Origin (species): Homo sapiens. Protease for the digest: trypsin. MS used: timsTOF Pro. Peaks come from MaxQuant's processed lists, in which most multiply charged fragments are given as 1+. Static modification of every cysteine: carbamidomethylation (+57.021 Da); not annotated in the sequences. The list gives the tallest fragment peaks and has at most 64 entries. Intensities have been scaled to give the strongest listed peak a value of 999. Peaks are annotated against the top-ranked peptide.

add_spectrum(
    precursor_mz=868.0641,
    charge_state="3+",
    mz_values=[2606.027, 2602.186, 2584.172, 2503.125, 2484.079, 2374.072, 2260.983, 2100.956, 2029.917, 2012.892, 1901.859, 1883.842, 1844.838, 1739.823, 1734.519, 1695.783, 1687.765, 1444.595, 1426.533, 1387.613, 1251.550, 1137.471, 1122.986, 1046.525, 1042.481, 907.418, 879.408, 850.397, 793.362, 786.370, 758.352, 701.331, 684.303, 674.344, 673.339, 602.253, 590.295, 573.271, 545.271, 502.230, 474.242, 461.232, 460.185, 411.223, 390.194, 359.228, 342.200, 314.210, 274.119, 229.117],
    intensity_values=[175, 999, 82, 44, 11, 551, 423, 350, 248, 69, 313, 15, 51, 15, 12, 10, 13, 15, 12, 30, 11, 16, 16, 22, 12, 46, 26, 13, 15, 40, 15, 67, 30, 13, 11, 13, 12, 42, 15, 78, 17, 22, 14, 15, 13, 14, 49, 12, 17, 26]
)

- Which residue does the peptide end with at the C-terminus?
  K, that is, lysine.

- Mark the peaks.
  * 390.194 = y4
* 461.232 = y5
* 850.397 = y8
* 907.418 = y9
* 1137.471 = y11
* 1387.613 = y13
* 786.370 = y15^2
* 879.408 = y17^2
* 1844.838 = y18
* 1901.859 = y19
* 2029.917 = y20
* 2100.956 = y21
* 2260.983 = y22
* 2374.072 = y23
* 2503.125 = y24
* 229.117 = b2
* 342.200 = b3
* 502.230 = b4
* 573.271 = b5
* 701.331 = b6
* 758.352 = b7
* 1695.783 = b16
* 2012.892 = b19
* 1883.842 = y19-H2O
* 684.303 = b6-NH3
* 314.210 = a3
* 474.242 = a4
* 673.339 = a6
* 2602.186 = precursor

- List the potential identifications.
  VELCAQGSADLAHLDDGPYEAGGEK
P(correct): 0.99

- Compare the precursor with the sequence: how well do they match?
  The expected m/z is 868.0624, making the error +2.0 ppm.

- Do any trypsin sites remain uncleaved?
  Zero.

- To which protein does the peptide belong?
  Integrin alpha-7 (ITGA7, Q13683), residues 228 to 252.